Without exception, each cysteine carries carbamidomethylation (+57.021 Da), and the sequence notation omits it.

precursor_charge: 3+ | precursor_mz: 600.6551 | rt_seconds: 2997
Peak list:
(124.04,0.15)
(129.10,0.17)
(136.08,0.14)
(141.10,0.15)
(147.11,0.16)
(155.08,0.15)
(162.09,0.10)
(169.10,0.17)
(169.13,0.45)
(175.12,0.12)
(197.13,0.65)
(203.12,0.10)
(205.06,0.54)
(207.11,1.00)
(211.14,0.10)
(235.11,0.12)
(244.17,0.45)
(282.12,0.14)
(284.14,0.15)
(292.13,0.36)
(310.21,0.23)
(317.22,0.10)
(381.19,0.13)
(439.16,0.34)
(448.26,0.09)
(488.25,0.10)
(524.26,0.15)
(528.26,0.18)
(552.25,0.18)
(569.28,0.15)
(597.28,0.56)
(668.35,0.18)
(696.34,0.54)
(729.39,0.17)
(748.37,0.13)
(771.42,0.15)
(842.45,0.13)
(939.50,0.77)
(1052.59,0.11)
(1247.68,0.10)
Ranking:
#1 SFGM[+15.9949]IPVLPAFSGHVPK: 99%
PTMs: oxidation on M4
Calculated monoisotopic mass: 1798.9440 Da
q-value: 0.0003
Protein match: Alpha-N-acetylglucosaminidase (NAGLU, A0A8C0LZD2)
Protein positions: 236-252
Labelled peaks: y1 +K = 147.11, y2 +P = 244.17, y7 = 771.42, y8 +A = 842.45, y9 +P = 939.50, y10 +L = 1052.59, b2 +SF = 235.11, b3 +G = 292.13, b4 +M[+15.9949] = 439.16, b5 +I = 552.25, b7 +PV = 748.37, y1-H2O = 129.10, b5-CH4SO = 488.25, a2 = 207.11, a5 = 524.26, int SGH = 282.12, int IPV = 310.21, int SGHV = 381.19, int PAFSGH = 597.28

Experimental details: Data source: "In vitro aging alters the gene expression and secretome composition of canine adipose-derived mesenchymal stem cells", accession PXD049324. This sample is of Canis lupus familiaris origin. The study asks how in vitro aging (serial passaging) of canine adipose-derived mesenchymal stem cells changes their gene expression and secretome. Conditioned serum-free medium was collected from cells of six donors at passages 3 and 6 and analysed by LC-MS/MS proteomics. The sample: strain: adipose-derived mesenchymal stem cells; material: secretome (conditioned culture medium); health: healthy donor; medium: serum-free DMEM low glucose, 48 h; extract: TCA/deoxycholate protein precipitation, trypsin digest. Proteolysis was carried out with trypsin. The measurements were made on Q Exactive Plus.